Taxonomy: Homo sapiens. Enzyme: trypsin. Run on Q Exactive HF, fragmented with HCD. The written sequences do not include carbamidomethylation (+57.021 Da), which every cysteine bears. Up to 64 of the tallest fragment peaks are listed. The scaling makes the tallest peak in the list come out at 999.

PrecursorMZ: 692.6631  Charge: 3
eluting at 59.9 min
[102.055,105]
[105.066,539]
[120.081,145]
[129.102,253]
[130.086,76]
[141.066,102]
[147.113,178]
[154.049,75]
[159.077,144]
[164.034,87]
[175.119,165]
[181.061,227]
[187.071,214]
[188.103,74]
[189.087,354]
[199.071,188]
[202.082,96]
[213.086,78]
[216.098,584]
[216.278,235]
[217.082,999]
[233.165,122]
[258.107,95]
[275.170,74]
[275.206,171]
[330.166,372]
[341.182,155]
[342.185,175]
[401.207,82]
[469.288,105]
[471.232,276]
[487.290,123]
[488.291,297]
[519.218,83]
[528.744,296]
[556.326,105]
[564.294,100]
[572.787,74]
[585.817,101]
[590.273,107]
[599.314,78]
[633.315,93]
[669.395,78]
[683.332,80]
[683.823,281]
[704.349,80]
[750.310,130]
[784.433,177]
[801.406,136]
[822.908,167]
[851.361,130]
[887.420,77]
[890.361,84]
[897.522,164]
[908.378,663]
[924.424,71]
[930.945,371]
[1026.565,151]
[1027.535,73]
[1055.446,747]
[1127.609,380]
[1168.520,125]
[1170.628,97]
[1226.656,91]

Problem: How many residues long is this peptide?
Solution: Residue count: 19.

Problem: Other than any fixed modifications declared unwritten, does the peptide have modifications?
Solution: No, none to report.

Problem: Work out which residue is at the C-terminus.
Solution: K, lysine.

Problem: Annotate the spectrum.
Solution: 147.11 [y1+ +K], 275.21 [y2+ +K], 469.29 [y4+ +HG], 556.33 [y5+ +S], 669.40 [y6+ +L], 784.43 [y7+ +D], 897.52 [y8+ +L], 1026.57 [y9+ +E], 1127.61 [y10+ +T], 1226.66 [y11+ +V], 822.91 [y15++], 887.42 [y16++ +E], 930.95 [y17++ +S], 216.10 [b2+ +SQ], 129.10 [y1-H2O+], 130.09 [y1-NH3+], 199.07 [b2-NH3+], 188.10 [a2+], 102.06 [E immonium]

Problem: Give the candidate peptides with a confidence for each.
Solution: SQSESSDEVTELDLSHGKK
Assignment confidence: very high, 99%
Further peaks fit a co-eluting peptide: SEIFGTCGEEQK, 2+, precursor 692.81. Ions: 217.08 [b2+], 275.17 [y2+], 330.17 [b3+], 750.31 [y6+], 851.36 [y7+], 908.38 [y8+], 1055.45 [y9+]